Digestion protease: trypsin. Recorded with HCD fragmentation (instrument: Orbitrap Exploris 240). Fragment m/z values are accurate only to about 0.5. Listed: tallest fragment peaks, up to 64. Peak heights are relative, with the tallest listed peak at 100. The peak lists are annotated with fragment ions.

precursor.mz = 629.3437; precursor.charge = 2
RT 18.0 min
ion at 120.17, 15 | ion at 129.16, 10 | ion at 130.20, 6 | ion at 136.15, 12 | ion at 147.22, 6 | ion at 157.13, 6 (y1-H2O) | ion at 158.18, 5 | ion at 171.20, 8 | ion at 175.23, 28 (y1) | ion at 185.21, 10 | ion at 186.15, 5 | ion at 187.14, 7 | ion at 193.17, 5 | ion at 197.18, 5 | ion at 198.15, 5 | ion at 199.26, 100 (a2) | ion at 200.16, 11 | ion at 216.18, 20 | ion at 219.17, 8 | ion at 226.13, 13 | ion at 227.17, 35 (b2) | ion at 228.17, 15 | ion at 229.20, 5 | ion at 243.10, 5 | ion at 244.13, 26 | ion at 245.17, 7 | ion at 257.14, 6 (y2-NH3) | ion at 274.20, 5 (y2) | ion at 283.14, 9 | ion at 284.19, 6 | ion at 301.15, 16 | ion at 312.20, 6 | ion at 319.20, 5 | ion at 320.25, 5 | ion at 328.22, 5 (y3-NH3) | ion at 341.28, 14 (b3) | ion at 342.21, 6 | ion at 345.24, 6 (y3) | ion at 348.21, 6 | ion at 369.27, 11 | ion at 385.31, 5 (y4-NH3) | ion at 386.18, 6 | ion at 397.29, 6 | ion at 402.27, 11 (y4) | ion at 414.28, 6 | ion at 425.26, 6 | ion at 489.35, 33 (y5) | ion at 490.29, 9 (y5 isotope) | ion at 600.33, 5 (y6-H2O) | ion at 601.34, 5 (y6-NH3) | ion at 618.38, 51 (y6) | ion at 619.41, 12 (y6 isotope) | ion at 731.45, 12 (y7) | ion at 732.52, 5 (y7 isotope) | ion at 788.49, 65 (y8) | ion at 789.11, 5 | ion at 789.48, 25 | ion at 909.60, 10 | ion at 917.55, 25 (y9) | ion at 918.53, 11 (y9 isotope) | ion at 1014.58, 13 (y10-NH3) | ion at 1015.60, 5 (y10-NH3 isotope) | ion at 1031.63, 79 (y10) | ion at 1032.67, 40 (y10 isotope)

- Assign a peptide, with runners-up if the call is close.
  LINEGIESGAVR
Confidence in the match: very high, 99%

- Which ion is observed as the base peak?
  m/z 199.26 = a2; the first 2 residues (LI), charge 1+, minus CO.

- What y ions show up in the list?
  y1, y2, y3, y4, y5, y6, y7, y8, y9 and y10.

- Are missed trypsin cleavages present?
  Missed sites: 0.